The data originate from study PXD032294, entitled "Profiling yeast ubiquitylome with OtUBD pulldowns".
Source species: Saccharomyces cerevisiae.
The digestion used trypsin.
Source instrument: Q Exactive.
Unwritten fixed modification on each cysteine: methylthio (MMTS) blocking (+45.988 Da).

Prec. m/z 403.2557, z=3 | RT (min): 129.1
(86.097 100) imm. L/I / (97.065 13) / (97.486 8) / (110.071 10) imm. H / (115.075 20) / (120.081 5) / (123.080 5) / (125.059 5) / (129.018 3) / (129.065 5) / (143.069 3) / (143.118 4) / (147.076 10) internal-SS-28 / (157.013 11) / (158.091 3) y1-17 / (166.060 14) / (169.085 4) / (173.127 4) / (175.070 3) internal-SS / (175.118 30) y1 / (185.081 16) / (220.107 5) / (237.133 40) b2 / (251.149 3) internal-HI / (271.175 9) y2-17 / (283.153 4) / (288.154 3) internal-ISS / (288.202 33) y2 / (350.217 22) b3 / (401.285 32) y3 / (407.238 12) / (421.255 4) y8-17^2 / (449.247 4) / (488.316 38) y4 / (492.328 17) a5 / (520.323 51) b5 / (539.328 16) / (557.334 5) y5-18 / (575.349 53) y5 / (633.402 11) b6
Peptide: VHILGISSLLR, probability 99%
Explained intensity: 75%
Bond coverage: 8 of 10
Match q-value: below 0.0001
Source protein: Importin beta-like protein KAP120 (KAP120, Q02932)
Taxon: Saccharomyces cerevisiae
Neutral mass: 1206.745 Da